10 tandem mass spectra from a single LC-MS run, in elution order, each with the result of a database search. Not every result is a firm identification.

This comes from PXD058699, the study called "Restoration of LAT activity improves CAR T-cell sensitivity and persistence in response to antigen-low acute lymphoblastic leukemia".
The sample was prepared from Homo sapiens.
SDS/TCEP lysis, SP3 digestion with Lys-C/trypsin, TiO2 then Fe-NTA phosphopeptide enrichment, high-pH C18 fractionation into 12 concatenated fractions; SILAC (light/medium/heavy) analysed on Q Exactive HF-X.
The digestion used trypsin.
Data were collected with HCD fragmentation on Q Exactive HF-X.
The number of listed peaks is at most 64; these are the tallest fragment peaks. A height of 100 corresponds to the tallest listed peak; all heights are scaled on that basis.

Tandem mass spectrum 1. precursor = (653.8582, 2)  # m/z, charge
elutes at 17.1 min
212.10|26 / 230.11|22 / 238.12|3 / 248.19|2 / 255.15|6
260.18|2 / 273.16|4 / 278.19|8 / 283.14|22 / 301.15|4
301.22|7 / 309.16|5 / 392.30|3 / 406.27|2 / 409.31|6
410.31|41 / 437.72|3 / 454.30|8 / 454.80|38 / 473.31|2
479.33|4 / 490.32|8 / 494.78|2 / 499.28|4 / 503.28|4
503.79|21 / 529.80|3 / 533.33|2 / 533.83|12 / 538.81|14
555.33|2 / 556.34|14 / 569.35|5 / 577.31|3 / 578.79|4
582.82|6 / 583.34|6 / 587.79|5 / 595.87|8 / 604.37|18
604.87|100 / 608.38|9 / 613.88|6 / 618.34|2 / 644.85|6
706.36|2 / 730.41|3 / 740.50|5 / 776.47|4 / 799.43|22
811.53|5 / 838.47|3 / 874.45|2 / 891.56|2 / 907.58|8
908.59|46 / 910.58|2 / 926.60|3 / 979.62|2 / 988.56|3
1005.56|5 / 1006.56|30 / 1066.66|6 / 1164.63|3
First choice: AASAPAK[Label:2H(4)]ES[Phospho]PR[Label:13C(6)]K[Label:2H(4)]
Posterior probability: 0.99
Not ruled out: none
Precursor mass error: +2.2 ppm | Matched intensity: 76% | Bonds covered: 9 of 11 | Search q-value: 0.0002
Peak assignments:
| m/z | ion |
|---|---|
| 212.10 | b3-H2O |
| 230.11 | b3 |
| 260.18 | PR[Label:13C(6)] internal |
| 273.16 | a4 |
| 283.14 | b4-H2O |
| 301.15 | b4 |
| 301.22 | PAK[Label:2H(4)] internal |
| 392.30 | y3-H2O |
| 406.27 | y7-H3PO4 2+ |
| 410.31 | y3 |
| 454.80 | y8-H3PO4 2+ |
| 479.33 | y4-H3PO4 |
| 490.32 | y9-H3PO4 2+ |
| 494.78 | y8-H2O 2+ |
| 503.79 | y8 2+ |
| 529.80 | b11-H3PO4 2+ |
| 533.83 | y10-H3PO4 2+ |
| 569.35 | y11-H3PO4 2+ |
| 577.31 | y4 |
| 578.79 | b11 2+ |
| 582.82 | y10 2+ |
| 604.87 | parent-H3PO4 2+ |
| 608.38 | y5-H3PO4 |
| 618.34 | y11 2+ |
| 644.85 | parent-H2O 2+ |
| 706.36 | y5 |
| 730.41 | b8 |
| 740.50 | y6-H3PO4 |
| 799.43 | b9-H3PO4 |
| 811.53 | y7-H3PO4 |
| 838.47 | y6 |
| 908.59 | y8-H3PO4 |
| 979.62 | y9-H3PO4 |
| 988.56 | y8-H2O |
| 1006.56 | y8 |
| 1066.66 | y10-H3PO4 |
| 1164.63 | y10 |

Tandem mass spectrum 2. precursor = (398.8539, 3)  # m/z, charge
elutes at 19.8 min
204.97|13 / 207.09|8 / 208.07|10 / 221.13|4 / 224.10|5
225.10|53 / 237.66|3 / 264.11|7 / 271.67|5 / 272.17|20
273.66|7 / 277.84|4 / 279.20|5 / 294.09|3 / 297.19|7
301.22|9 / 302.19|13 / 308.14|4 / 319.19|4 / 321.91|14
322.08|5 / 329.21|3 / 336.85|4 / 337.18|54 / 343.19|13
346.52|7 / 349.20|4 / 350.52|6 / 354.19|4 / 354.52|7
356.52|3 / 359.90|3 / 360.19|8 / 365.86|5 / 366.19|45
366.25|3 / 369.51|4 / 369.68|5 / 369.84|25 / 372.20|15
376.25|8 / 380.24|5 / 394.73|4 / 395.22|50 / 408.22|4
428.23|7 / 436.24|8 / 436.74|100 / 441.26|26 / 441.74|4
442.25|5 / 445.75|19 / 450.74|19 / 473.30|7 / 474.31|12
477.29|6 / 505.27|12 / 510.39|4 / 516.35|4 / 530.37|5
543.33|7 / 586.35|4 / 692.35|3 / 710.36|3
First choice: SHT[Phospho]GER[Label:13C(6)]PYR[Label:13C(6)]
Posterior probability: 0.99
Not ruled out: none
Precursor mass error: +1.4 ppm | Matched intensity: 46% | Bonds covered: 5 of 8 | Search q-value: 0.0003
Peak assignments:
| m/z | ion |
|---|---|
| 207.09 | b2-H2O |
| 221.13 | y3 2+ |
| 225.10 | b2 |
| 302.19 | y4 2+ |
| 308.14 | b3-H3PO4 |
| 366.19 | parent-H3PO4 3+ |
| 369.84 | y8 3+ |
| 395.22 | y6 2+ |
| 436.74 | y7-H3PO4 2+ |
| 441.26 | y3 |
| 505.27 | y8-H3PO4 2+ |
| 586.35 | y4-NH3 |

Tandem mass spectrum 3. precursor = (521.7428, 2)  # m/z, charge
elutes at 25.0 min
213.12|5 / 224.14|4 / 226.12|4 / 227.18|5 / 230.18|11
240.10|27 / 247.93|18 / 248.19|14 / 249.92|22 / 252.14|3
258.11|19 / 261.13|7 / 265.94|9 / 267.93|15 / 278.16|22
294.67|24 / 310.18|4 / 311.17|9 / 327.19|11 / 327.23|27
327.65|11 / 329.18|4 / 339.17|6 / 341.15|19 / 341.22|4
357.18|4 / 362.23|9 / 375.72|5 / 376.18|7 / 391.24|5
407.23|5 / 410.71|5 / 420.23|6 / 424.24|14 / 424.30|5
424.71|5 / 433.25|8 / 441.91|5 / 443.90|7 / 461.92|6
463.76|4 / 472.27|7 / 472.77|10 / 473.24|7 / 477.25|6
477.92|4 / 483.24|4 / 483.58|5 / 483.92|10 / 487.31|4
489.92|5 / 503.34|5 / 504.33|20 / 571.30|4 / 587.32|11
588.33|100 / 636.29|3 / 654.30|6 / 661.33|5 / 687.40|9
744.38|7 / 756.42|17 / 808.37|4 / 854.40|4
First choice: STS[Phospho]VPENPK[Label:2H(4)]
Posterior probability: 0.90
Not ruled out: S[Phospho]TSVPENPK[Label:2H(4)] 0.05
Positional isomers that this scan does not fully resolve.
Precursor mass error: +2.8 ppm | Matched intensity: 36% | Bonds covered: 5 of 8 | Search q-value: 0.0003
Peak assignments for the first candidate:
| m/z | ion |
|---|---|
| 230.18 | y2-H2O |
| 248.19 | y2 |
| 258.11 | b3-H3PO4 |
| 294.67 | y5 2+ |
| 341.15 | PEN internal |
| 357.18 | b4-H3PO4 |
| 362.23 | y3 |
| 571.30 | y5-NH3 |
| 588.33 | y5 |
| 687.40 | y6 |
| 756.42 | y7-H3PO4 |
| 854.40 | y7 |

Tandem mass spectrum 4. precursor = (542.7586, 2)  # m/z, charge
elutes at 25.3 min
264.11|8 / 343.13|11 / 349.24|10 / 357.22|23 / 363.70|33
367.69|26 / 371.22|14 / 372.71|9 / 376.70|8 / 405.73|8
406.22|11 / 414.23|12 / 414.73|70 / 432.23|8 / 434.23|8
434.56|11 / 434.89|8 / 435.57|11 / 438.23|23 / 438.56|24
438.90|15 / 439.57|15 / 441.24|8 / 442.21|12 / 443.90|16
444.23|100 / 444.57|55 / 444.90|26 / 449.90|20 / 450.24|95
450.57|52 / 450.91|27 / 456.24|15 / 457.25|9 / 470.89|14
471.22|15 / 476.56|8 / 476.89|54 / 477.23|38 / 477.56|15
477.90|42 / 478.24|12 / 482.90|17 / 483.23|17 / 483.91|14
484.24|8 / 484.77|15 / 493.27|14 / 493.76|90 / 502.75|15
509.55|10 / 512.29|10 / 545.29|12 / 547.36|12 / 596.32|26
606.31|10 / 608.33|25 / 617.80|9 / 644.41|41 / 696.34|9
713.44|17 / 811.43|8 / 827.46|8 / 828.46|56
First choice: SADS[Phospho]PSFR[Label:13C(6)]K[Label:2H(4)]
Posterior probability: 0.99
Not ruled out: none
Precursor mass error: +2.9 ppm | Matched intensity: 22% | Bonds covered: 2 of 8 | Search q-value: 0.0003
Peak assignments:
| m/z | ion |
|---|---|
| 343.13 | b4-H3PO4 |
| 357.22 | y6-H3PO4 2+ |
| 414.73 | y7-H3PO4 2+ |
| 493.76 | parent-H3PO4 2+ |
| 547.36 | y4 |
| 644.41 | y5 |
| 713.44 | y6-H3PO4 |
| 828.46 | y7-H3PO4 |

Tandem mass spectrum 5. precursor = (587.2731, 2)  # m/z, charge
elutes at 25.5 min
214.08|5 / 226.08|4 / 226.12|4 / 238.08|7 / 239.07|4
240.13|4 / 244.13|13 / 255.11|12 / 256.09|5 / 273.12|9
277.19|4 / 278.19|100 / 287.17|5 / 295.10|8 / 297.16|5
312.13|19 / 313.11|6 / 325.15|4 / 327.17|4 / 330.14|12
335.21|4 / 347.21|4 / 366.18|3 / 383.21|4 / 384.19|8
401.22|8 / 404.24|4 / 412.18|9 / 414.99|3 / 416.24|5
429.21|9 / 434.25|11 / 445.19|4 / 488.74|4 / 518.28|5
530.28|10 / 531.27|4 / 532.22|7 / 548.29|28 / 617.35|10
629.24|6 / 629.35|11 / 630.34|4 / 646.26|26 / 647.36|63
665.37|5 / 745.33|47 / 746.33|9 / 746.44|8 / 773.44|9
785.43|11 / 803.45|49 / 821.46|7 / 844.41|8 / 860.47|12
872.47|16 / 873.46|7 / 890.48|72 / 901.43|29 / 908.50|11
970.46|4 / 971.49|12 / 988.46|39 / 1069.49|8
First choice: NASGVVNSS[Phospho]PR[Label:13C(6)]
Posterior probability: 0.99
Not ruled out: none
Precursor mass error: +2.9 ppm | Matched intensity: 71% | Bonds covered: 8 of 10 | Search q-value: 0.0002
Peak assignments:
| m/z | ion |
|---|---|
| 226.12 | SGV-H2O internal |
| 244.13 | SGV internal |
| 255.11 | b3-H2O |
| 256.09 | b3-NH3 |
| 273.12 | b3 |
| 278.19 | y2 |
| 312.13 | b4-H2O |
| 313.11 | b4-NH3 |
| 330.14 | b4 |
| 347.21 | y3-H3PO4 |
| 401.22 | a5 |
| 412.18 | b5-NH3 |
| 429.21 | b5 |
| 434.25 | y4-H3PO4 |
| 445.19 | y3 |
| 532.22 | y4 |
| 548.29 | y5-H3PO4 |
| 629.24 | y5-NH3 |
| 646.26 | y5 |
| 647.36 | y6-H3PO4 |
| 745.33 | y6 |
| 746.44 | y7-H3PO4 |
| 803.45 | y8-H3PO4 |
| 844.41 | y7 |
| 890.48 | y9-H3PO4 |
| 901.43 | y8 |
| 988.46 | y9 |

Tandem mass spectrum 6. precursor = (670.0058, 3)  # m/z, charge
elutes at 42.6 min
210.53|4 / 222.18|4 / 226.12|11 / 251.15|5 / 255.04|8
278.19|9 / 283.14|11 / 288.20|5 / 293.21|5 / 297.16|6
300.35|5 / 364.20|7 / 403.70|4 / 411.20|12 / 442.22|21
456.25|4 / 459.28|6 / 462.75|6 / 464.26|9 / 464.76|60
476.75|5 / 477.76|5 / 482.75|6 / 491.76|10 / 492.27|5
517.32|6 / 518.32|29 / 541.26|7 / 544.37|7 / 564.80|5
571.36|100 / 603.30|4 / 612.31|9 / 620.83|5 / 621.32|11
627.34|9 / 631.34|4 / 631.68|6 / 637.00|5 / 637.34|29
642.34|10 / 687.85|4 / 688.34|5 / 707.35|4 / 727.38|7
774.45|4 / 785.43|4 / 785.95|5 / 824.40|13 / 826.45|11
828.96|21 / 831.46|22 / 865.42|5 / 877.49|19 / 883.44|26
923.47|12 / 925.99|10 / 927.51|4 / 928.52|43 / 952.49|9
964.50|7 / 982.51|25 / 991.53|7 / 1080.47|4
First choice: SS[Phospho]PSAR[Label:13C(6)]PPDVPGQQPQAAK[Label:2H(4)]
Posterior probability: 0.80
Not ruled out: S[Phospho]SPSAR[Label:13C(6)]PPDVPGQQPQAAK[Label:2H(4)] 0.15
Positional isomers that this scan does not fully resolve.
Peak assignments for the first candidate:
| m/z | ion |
|---|---|
| 222.18 | y2 |
| 226.12 | QP internal |
| 251.15 | y5-NH3 2+ |
| 255.04 | b2 |
| 283.14 | PGQ internal |
| 293.21 | y3 |
| 297.16 | PQA internal |
| 411.20 | PGQQ internal |
| 442.22 | b9-H3PO4 2+ |
| 456.25 | y9-NH3 2+ |
| 464.76 | y9 2+ |
| 491.76 | b10-H3PO4 2+ |
| 518.32 | y5 |
| 637.34 | parent-H3PO4 3+ |
| 774.45 | y7 |
| 785.43 | y15 2+ |
| 828.96 | y16 2+ |
| 831.46 | y8 |
| 877.49 | y17 2+ |
| 883.44 | b9-H3PO4 |
| 928.52 | y9 |
| 982.51 | b10-H3PO4 |
| 1080.47 | b10 |

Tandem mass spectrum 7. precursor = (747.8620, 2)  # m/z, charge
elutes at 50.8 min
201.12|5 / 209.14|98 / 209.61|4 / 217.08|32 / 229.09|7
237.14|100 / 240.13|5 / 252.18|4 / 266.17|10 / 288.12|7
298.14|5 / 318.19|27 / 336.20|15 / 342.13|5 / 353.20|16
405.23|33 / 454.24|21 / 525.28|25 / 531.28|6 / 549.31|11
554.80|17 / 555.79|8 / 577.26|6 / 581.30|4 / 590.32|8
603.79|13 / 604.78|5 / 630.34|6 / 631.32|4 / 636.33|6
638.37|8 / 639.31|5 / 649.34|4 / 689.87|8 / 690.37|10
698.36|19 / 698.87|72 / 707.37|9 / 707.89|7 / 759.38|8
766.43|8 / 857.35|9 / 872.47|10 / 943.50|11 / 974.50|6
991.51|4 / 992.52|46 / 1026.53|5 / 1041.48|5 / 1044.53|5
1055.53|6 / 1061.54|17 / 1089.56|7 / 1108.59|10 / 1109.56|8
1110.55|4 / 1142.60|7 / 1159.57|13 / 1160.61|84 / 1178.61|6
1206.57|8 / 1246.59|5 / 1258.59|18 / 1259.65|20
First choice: HVVS[Phospho]PEQIATSDK[Label:2H(4)]
Posterior probability: 0.99
Not ruled out: none
Precursor mass error: +2.0 ppm | Matched intensity: 66% | Bonds covered: 9 of 12 | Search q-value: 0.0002
Peak assignments:
| m/z | ion |
|---|---|
| 209.14 | a2 |
| 237.14 | b2 |
| 266.17 | y2 |
| 318.19 | b3-H2O |
| 336.20 | b3 |
| 353.20 | y3 |
| 405.23 | b4-H3PO4 |
| 454.24 | y4 |
| 525.28 | y5 |
| 531.28 | y10-H3PO4 2+ |
| 631.32 | b6-H3PO4 |
| 638.37 | y6 |
| 698.87 | parent-H3PO4 2+ |
| 759.38 | b7-H3PO4 |
| 766.43 | y7 |
| 872.47 | b8-H3PO4 |
| 943.50 | b9-H3PO4 |
| 974.50 | y9-H2O |
| 992.52 | y9 |
| 1041.48 | b9 |
| 1061.54 | y10-H3PO4 |
| 1160.61 | y11-H3PO4 |
| 1258.59 | y11 |

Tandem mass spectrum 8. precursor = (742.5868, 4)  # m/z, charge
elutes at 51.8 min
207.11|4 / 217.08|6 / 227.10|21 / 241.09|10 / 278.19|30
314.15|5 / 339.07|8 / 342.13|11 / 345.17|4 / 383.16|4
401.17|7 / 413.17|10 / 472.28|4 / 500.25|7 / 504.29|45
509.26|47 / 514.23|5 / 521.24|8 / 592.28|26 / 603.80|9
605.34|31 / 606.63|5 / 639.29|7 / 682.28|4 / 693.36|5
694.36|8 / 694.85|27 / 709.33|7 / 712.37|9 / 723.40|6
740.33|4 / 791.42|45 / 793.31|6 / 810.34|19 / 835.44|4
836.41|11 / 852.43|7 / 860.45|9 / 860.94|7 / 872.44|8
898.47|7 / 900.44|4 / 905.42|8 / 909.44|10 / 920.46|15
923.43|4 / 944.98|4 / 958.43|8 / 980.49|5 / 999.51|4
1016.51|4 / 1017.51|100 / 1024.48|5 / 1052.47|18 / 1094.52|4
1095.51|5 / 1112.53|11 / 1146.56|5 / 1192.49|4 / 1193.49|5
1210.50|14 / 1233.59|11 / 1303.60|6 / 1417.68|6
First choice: R[Label:13C(6)]GEGDAPFSEPGTTSTQR[Label:13C(6)]PS[Phospho]S[Phospho]PETATK[Label:2H(4)]
Posterior probability: 0.10
Not ruled out: R[Label:13C(6)]GEGDAPFSEPGTTS[Phospho]TQR[Label:13C(6)]PSS[Phospho]PETATK[Label:2H(4)] 0.05; R[Label:13C(6)]GEGDAPFSEPGTTSTQR[Label:13C(6)]PSS[Phospho]PET[Phospho]ATK[Label:2H(4)] 0.05; R[Label:13C(6)]GEGDAPFSEPGTTSTQR[Label:13C(6)]PSS[Phospho]PETAT[Phospho]K[Label:2H(4)] 0.05
Positional isomers that this scan does not fully resolve.
Peak assignments for the first candidate:
| m/z | ion |
|---|---|
| 345.17 | b7 2+ |
| 521.24 | b5 |
| 592.28 | b6 |
| 639.29 | y17 3+ |
| 836.41 | b8 |
| 905.42 | b9-H2O |
| 909.44 | y17-H3PO4 2+ |
| 923.43 | b9 |
| 958.43 | y17 2+ |
| 1024.48 | a10 |
| 1052.47 | b10 |

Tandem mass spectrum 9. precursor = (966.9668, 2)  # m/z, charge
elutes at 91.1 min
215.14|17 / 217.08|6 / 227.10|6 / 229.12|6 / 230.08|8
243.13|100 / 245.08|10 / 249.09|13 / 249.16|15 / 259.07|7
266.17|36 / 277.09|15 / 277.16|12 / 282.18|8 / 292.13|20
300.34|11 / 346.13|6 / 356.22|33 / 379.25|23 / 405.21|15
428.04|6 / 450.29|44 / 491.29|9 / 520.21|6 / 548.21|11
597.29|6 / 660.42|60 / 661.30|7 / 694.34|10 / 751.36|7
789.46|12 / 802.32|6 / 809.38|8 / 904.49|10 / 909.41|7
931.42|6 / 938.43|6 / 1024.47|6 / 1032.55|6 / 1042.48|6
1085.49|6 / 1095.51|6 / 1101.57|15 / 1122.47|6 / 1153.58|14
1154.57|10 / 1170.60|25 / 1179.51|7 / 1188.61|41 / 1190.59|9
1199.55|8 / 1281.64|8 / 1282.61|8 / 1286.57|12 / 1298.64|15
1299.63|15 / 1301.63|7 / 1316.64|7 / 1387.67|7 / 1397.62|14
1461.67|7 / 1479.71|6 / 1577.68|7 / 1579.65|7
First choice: LEIYQSS[Phospho]QDEPIALDK[Label:2H(4)]
Posterior probability: 0.99
Not ruled out: none
Precursor mass error: +6.4 ppm | Matched intensity: 63% | Bonds covered: 11 of 15 | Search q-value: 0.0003
Peak assignments:
| m/z | ion |
|---|---|
| 215.14 | a2 |
| 217.08 | DE-CO internal |
| 227.10 | EP internal |
| 229.12 | LD internal |
| 243.13 | b2 |
| 245.08 | DE internal |
| 249.16 | IY-CO internal |
| 266.17 | y2 |
| 277.16 | IY internal |
| 282.18 | PIA internal |
| 292.13 | YQ internal |
| 356.22 | b3 |
| 379.25 | y3 |
| 405.21 | IYQ internal |
| 450.29 | y4 |
| 660.42 | y6 |
| 789.46 | y7 |
| 904.49 | y8 |
| 1032.55 | y9 |
| 1101.57 | y10-H3PO4 |
| 1188.61 | y11-H3PO4 |
| 1199.55 | y10 |
| 1286.57 | y11 |
| 1316.64 | y12-H3PO4 |
| 1397.62 | y12-NH3 |
| 1479.71 | y13-H3PO4 |
| 1577.68 | y13 |

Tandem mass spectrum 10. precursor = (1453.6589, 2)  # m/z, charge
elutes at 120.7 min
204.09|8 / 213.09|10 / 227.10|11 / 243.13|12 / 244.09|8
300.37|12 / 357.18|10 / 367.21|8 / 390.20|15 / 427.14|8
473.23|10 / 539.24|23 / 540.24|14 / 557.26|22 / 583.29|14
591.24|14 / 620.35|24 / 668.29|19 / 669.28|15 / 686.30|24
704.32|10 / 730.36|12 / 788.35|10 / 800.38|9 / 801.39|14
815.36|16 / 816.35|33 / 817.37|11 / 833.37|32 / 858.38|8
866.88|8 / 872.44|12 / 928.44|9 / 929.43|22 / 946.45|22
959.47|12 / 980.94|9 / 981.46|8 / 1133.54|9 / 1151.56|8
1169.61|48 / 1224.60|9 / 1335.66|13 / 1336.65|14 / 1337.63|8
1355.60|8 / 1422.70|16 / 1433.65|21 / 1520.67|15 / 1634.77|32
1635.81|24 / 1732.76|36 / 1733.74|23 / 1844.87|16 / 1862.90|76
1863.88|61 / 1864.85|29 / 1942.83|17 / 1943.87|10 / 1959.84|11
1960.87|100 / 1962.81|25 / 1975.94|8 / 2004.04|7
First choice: ELENAEFIPMPDSPS[Phospho]PLSAAFSESEK[Label:2H(4)]
Posterior probability: 0.98
Not ruled out: none
Precursor mass error: +3.9 ppm | Matched intensity: 66% | Bonds covered: 15 of 25 | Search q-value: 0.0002
Peak assignments:
| m/z | ion |
|---|---|
| 213.09 | PD internal |
| 243.13 | b2 |
| 244.09 | EN internal |
| 357.18 | LEN internal |
| 367.21 | y3 |
| 390.20 | EFI internal |
| 539.24 | b5-H2O |
| 540.24 | b5-NH3 |
| 557.26 | b5 |
| 583.29 | y5 |
| 668.29 | b6-H2O |
| 669.28 | b6-NH3 |
| 686.30 | b6 |
| 730.36 | y6 |
| 801.39 | y7 |
| 815.36 | b7-H2O |
| 816.35 | b7-NH3 |
| 833.37 | b7 |
| 858.38 | y16-NH3 2+ |
| 866.88 | y16 2+ |
| 872.44 | y8 |
| 928.44 | b8-H2O |
| 929.43 | b8-NH3 |
| 946.45 | b8 |
| 959.47 | y9 |
| 980.94 | y18 2+ |
| 1169.61 | y11 |
| 1335.66 | y13-H3PO4 |
| 1422.70 | y14-H3PO4 |
| 1433.65 | y13 |
| 1520.67 | y14 |
| 1634.77 | y16-H3PO4 |
| 1732.76 | y16 |
| 1862.90 | y18-H3PO4 |
| 1942.83 | y18-H2O |
| 1960.87 | y18 |
| 1975.94 | y19-H3PO4 |